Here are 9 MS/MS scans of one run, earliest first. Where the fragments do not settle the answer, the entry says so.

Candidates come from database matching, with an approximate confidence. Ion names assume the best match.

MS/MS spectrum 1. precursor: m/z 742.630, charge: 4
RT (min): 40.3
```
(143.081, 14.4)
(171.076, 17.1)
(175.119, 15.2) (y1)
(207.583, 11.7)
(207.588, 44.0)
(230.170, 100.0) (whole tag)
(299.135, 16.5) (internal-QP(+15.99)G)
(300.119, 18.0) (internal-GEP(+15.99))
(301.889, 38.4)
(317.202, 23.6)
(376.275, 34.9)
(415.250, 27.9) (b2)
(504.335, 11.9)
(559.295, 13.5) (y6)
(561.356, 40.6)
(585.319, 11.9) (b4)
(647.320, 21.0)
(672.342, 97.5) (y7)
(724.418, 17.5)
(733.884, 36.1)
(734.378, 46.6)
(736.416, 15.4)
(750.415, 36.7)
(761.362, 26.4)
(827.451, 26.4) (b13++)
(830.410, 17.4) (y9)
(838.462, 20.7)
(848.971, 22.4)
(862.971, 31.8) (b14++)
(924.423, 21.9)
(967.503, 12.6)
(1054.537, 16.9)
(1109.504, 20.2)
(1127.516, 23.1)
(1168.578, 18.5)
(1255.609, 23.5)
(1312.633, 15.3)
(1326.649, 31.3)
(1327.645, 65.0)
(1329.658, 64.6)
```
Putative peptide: (+229.16)-GQP(+15.99)GAQGVK(+229.16)GEP(+15.99)GAP(+15.99)GENGTP(+15.99)GQAGAR, 40%; alternatively anything else, 60%

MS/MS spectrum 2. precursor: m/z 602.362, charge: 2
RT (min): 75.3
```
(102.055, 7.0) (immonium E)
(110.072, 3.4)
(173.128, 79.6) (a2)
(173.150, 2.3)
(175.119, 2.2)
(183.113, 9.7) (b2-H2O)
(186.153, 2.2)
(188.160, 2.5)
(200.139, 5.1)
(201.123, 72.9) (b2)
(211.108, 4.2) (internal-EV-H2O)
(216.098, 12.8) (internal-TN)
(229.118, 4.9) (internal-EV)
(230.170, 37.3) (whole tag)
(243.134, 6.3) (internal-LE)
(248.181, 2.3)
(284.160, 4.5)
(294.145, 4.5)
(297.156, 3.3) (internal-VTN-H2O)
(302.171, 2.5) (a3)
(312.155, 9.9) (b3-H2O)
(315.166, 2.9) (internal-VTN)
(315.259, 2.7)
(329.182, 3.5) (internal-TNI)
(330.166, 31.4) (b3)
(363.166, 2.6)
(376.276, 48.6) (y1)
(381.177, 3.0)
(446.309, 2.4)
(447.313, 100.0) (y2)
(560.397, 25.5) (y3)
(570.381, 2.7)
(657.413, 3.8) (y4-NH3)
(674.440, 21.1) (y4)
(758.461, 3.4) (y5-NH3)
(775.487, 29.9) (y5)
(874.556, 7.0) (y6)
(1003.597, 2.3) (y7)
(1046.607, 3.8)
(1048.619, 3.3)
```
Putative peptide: SLEVTNIAK(+229.16), 99%
Intensity explained: 91%

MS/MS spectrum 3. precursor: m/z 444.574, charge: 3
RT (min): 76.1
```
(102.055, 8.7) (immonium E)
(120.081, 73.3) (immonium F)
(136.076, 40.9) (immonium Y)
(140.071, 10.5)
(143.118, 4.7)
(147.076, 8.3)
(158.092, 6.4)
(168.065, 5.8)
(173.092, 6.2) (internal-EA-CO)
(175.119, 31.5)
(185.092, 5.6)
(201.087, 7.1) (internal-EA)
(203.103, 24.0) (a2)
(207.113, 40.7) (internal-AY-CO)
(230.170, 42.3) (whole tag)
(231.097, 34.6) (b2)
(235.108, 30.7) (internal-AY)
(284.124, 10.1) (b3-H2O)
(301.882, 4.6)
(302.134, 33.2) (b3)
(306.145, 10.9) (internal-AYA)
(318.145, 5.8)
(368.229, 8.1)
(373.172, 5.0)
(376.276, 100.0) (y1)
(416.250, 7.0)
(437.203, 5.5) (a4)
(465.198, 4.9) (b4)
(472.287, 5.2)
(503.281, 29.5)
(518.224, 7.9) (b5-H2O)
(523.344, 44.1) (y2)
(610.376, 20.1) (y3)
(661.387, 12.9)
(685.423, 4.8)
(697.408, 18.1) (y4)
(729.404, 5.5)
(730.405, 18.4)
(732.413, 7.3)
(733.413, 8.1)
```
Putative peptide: TEAYAVSSFK(+229.16), 99%
Intensity explained: 74%

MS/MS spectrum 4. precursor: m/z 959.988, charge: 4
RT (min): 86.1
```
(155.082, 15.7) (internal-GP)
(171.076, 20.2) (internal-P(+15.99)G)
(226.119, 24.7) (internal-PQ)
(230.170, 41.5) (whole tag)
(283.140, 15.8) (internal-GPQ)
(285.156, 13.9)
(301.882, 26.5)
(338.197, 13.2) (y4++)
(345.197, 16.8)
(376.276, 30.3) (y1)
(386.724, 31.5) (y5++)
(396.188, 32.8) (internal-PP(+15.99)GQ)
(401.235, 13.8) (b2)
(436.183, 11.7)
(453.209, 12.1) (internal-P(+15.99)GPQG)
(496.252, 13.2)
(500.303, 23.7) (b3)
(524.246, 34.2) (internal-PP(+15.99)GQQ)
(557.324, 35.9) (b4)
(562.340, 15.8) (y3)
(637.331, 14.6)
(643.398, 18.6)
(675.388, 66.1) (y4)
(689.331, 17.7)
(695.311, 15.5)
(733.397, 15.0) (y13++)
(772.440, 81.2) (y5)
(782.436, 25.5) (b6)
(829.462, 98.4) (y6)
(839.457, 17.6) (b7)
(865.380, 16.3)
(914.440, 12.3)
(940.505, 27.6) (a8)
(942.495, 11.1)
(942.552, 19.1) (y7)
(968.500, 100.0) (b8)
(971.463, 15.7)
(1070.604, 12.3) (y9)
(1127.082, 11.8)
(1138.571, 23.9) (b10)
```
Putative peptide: (+229.16)-GNVGPQGEP(+15.99)GPP(+15.99)GQQGNP(+15.99)GAQGLP(+15.99)GPQGAIGPP(+15.99)GEK(+229.16), 30%; alternatively anything else, 70%

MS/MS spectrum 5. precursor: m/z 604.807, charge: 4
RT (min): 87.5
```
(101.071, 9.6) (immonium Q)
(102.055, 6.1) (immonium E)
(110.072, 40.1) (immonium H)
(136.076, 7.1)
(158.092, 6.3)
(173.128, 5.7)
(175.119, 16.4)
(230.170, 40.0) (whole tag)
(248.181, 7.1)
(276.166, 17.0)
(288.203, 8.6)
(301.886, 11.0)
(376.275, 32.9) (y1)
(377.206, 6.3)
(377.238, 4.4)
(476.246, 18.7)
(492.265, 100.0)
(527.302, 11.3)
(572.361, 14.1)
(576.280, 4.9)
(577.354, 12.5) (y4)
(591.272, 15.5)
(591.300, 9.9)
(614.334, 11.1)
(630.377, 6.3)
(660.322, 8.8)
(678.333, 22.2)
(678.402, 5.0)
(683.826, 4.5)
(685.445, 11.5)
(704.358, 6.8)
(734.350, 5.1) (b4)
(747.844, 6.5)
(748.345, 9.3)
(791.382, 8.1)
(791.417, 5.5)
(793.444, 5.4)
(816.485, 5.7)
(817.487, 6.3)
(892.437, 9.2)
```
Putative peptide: (+229.16)-DQ(+0.98)M(+15.99)LVQWHEPVNDGGSK(+229.16) picked at isotope +1, 15%; alternatively (+229.16)-DQM(+15.99)LVQWHEPVN(+0.98)DGGSK(+229.16) picked at isotope +1, 10%; alternatively anything else, 75%

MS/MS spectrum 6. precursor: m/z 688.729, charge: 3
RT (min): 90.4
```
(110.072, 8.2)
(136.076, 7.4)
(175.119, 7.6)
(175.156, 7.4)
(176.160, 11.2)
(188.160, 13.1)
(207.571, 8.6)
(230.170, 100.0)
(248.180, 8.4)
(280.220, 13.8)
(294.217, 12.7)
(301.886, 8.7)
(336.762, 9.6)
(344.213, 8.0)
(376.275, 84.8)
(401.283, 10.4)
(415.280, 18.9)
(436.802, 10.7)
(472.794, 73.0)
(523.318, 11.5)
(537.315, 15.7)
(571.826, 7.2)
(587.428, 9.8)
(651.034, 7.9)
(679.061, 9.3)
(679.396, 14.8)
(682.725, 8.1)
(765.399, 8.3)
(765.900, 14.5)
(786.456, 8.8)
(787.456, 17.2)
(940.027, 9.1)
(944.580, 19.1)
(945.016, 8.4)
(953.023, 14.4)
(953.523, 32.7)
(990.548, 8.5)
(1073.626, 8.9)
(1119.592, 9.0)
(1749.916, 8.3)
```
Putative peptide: not identified

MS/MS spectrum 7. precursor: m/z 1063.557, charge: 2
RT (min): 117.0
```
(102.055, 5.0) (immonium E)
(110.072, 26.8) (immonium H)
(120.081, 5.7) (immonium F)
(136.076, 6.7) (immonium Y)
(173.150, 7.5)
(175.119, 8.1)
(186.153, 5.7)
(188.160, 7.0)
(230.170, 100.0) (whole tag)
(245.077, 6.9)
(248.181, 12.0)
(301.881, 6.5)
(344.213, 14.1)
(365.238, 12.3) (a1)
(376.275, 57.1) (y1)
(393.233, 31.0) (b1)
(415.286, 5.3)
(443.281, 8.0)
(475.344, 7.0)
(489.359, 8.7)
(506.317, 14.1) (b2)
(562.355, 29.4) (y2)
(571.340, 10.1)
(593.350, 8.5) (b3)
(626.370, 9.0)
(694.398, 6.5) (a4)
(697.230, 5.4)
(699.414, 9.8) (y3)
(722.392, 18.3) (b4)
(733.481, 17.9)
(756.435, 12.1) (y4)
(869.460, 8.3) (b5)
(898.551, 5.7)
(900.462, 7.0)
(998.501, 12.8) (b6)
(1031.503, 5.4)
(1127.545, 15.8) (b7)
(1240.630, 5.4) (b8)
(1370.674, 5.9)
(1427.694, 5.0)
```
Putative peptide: (+229.16)-YLSEFEEIEGHWK(+229.16) picked at isotope +1, 99%
Intensity explained: 70%

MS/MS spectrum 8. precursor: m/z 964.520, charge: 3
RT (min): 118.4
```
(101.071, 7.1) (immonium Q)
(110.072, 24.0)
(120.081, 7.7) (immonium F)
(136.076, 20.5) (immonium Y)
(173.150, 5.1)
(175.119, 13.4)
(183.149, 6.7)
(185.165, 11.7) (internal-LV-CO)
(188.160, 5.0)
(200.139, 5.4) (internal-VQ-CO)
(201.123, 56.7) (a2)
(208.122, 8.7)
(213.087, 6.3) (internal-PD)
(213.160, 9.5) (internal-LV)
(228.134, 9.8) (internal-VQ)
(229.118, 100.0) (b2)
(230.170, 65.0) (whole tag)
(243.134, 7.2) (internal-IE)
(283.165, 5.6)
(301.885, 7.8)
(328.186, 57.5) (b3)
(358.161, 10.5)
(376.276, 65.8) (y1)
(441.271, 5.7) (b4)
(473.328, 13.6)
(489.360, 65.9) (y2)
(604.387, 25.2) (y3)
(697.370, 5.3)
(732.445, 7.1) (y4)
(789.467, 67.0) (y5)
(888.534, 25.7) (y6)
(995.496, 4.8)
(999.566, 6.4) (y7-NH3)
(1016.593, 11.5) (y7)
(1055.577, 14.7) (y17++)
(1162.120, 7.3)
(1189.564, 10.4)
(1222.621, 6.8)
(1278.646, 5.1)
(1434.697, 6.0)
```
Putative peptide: DLVIEPDVRPAFSSYSVQVGQDLK(+229.16), 90%
Intensity explained: 82%

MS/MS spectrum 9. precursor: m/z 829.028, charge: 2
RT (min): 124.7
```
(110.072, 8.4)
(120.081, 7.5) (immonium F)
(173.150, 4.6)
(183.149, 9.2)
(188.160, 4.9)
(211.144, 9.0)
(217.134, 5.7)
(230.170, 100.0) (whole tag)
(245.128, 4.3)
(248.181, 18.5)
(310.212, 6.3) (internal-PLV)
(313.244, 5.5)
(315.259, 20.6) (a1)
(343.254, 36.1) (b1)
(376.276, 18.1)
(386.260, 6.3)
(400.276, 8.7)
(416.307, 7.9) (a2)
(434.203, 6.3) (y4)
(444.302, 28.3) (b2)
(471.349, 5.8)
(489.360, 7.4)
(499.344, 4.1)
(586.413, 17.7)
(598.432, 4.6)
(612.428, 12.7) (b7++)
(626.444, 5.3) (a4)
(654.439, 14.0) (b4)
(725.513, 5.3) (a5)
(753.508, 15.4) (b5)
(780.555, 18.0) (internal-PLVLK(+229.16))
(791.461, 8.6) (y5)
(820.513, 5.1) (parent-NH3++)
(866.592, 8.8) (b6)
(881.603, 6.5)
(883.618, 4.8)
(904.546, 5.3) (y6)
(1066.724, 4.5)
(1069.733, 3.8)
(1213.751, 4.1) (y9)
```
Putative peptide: (+229.16)-LTPLVLK(+229.16)PFGN, 99%
Intensity explained: 66%; Specificity: one end was not made by the enzyme

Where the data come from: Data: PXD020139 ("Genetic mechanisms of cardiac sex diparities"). Material from Mus musculus was analysed. The study examines sex differences in mouse heart proteomes across the genetically diverse Collaborative Cross founder strains, in four core genotypes mice separating hormonal from chromosomal effects, and in embryonic day 9.5 hearts. Adult hearts were quantified with TMT 10-plex sets mixing sexes and strains or genotypes; embryonic hearts were analysed label-free. Conditions of this sample: material: heart; mixed conditions: sexes and strains or genotypes in one TMT set; fraction: 3. Protease: trypsin. Which instrument and fragmentation? Q Exactive HF and HCD.